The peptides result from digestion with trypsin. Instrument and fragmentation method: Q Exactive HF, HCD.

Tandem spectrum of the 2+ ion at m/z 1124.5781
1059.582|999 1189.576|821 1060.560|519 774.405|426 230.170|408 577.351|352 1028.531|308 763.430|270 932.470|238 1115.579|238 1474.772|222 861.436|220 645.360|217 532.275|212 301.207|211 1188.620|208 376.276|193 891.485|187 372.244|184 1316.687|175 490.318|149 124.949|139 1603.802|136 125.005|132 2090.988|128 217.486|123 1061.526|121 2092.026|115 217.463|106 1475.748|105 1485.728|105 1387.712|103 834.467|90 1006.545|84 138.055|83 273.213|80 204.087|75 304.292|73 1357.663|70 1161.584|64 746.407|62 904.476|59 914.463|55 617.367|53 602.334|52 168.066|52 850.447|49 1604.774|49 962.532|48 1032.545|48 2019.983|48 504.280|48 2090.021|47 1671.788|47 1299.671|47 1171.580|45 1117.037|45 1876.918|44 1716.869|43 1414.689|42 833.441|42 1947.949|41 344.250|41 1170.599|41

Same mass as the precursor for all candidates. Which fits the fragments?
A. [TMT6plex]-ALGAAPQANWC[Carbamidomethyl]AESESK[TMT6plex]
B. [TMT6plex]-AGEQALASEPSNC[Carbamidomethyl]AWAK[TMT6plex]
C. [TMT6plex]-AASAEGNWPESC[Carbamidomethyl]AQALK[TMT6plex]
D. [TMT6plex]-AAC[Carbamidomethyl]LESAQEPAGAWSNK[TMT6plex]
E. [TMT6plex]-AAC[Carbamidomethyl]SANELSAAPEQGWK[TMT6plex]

D, which is [TMT6plex]-AAC[Carbamidomethyl]LESAQEPAGAWSNK[TMT6plex]. b and y ions matched in the spectrum: 3 for A, 3 for B, 6 for C, 28 for D and 7 for E.

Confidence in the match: near certain, 99%
Fragment matches: intact tag = 230.170, a1 = 273.213, b1 = 301.207, a2 = 344.250, b2 = 372.244, y1 = 376.276, y2 = 490.318, a3 = 504.280, b3 = 532.275, y3 = 577.351, a4 = 617.367, b4 = 645.360, y4-17 = 746.407, y4 = 763.430, b5 = 774.405, a6 = 833.441, y5 = 834.467, b6 = 861.436, y6 = 891.485, a7 = 904.476, b7-18 = 914.463, b7 = 932.470, y7 = 962.532, y8 = 1059.582, precursor-18^2+ = 1115.579, a9 = 1161.584, y9-18 = 1170.599, b9-18 = 1171.580, y9 = 1188.620, b9 = 1189.576, y10-17 = 1299.671, y10 = 1316.687, b11 = 1357.663, y11 = 1387.712, b12 = 1414.689, y12 = 1474.772, b13 = 1485.728, y13 = 1603.802, b14 = 1671.788, y14 = 1716.869, y15 = 1876.918, y16 = 1947.949